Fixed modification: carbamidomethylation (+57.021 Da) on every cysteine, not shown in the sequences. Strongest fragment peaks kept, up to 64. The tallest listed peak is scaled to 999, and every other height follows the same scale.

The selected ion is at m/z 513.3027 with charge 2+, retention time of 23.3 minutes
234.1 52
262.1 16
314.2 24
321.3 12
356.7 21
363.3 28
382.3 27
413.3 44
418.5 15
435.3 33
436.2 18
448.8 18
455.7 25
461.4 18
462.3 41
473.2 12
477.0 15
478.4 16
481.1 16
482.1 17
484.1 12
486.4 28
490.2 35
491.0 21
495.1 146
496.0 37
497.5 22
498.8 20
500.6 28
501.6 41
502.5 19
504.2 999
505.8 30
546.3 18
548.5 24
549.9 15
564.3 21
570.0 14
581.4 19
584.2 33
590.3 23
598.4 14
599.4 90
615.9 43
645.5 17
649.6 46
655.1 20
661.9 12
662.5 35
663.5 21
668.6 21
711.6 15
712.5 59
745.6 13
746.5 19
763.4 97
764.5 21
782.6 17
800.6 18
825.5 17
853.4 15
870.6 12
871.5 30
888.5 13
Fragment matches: y3 +HAK(+8.01) at 363.3, y4 +V at 462.3, y5 +H at 599.4, y6 +L at 712.5, y7(2+) +I at 413.3, b3 +EAI at 314.2, b5 +LH at 564.3, b8 +VHA at 871.5, parent-18(2+) at 504.2
ID: EAILHVHAK(+8.01) (99%)
Calculated mass: 1024.5909 Da
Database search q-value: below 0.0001
Taxon: Staphylococcus aureus
Measured neutral mass: 1024.591 Da
Order not shown by the fragments: E1-A2, H7-A8

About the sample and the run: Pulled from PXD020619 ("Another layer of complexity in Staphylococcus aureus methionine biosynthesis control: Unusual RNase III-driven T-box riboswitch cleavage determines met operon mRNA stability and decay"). This one is from Staphylococcus aureus subsp. aureus str. Newman. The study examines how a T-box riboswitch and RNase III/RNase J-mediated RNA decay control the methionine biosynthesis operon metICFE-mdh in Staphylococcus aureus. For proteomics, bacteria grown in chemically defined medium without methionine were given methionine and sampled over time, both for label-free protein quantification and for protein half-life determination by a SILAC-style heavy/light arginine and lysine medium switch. The protein sample was treated with trypsin for digestion. The fragments were produced by CID. Fragment m/z values are accurate only to about 0.5.